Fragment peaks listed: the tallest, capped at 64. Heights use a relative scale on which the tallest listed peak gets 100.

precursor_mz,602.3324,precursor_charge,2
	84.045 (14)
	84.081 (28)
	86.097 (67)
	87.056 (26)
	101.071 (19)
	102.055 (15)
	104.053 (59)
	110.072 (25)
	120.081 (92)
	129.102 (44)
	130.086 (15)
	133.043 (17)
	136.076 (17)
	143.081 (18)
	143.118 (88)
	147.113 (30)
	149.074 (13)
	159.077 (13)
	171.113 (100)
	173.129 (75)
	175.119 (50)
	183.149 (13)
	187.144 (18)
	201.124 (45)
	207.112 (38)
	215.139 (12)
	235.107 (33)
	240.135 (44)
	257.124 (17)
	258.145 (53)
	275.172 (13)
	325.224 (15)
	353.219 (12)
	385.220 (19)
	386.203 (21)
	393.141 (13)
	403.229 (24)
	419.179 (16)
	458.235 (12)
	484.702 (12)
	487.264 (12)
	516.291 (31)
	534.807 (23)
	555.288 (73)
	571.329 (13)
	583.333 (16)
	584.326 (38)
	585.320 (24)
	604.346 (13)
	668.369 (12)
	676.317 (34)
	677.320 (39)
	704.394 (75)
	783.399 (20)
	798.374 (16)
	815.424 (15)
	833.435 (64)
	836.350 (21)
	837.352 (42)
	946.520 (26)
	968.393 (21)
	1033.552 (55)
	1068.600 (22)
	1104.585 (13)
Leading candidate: VASLETSIQQK - 0.99
Elemental formula: C51H90N14O19 | Calculated monoisotopic mass: 1202.6507 Da | Mass error: -0.3 ppm | Taxon: Nematostella vectensis
Interpreted peaks:
84.05  imm(E-H2O)
84.08  imm(K-NH3)
86.10  imm(L/I)
101.07  imm(Q)
102.06  imm(E)
129.10  y1-H2O+
130.09  y1-NH3+
143.12  a2+
147.11  y1+
171.11  b2+
240.14  b3-H2O+
258.15  b3+
275.17  y2+
353.22  b4-H2O+
385.22  y3-H2O+
386.20  y3-NH3+
403.23  y3+
704.39  y6+
815.42  y7-H2O+
833.44  y7+
946.52  y8+
1033.55  y9+
1104.59  y10+

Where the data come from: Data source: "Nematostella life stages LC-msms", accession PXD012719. The sample was sourced from Nematostella vectensis. The proteins were cleaved with trypsin. Fragment spectra were generated by HCD and measured on Q Exactive.